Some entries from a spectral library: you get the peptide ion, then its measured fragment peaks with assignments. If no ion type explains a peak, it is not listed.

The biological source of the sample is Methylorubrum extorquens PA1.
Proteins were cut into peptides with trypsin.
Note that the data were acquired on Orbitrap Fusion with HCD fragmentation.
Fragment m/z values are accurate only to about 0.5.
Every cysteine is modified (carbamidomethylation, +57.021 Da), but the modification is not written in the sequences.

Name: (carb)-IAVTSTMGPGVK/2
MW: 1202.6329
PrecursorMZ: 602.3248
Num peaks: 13
129.2 37 a1
157.1 49 b1
228.0 100 b2
327.2 18 b3
400.2 39 y4
428.2 14 b4
457.4 16 y5
588.3 12 y6
689.5 13 y7
776.4 36 y8
877.5 80 y9
878.5 16 y9 isotope
1047.7 16 y11
Match confidence: 90%